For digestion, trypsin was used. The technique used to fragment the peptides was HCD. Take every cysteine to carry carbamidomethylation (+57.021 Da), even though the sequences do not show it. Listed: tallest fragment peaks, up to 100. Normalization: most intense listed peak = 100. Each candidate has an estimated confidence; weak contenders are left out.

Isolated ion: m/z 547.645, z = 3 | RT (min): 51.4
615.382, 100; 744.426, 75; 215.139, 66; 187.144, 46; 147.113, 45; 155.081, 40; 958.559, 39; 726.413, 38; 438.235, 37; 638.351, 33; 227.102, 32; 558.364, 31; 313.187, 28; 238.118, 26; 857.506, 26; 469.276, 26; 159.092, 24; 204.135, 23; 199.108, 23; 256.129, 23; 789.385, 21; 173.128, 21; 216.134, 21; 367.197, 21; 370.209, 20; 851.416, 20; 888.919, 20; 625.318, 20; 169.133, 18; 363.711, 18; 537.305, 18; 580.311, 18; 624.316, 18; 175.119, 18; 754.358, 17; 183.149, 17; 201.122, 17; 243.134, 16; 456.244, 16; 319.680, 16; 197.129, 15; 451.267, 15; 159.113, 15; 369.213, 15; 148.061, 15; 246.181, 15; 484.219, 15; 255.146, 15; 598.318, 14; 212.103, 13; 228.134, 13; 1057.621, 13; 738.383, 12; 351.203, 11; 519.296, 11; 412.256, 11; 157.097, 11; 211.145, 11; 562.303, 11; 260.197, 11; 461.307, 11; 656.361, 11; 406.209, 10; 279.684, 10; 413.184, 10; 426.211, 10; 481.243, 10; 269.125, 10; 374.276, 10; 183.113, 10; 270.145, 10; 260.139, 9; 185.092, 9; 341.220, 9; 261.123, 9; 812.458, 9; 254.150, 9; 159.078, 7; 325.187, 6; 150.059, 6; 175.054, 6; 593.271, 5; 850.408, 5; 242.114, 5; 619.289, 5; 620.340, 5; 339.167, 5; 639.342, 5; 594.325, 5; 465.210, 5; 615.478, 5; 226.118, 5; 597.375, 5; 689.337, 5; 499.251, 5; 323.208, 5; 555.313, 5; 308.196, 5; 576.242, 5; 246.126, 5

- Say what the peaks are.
  y1 +K 147.11
y2 +V 246.18
y3 +K 374.28
y4 +S 461.31
y5 +P 558.36
y5 2+ 279.68
y6 +G 615.38
y6 2+ 308.20
y7 +E 744.43
y8 +I 857.51
y9 +T 958.56
y10 +V 1057.62
b3 +AGP 226.12
y6-H2O 597.38
y7-H2O 726.41
y7-H2O 2+ 363.71
internal-GPG 212.10
internal-PGT-H2O 238.12
internal-GPS 242.11
internal-PGT 256.13
internal-PSK 313.19
internal-PGTL 369.21
internal-GPSK 370.21
internal-PSKV 412.26
internal-PGTLS 456.24
internal-PGTLSV 555.31

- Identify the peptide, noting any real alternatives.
  AGPGTLSVTIEGPSKVK (secure, 99%)

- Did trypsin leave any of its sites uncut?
  It contains 1, located after K15.

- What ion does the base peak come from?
  At m/z 615.382: y6, corresponding to the last 6 residues (GPSKVK), charge 1+.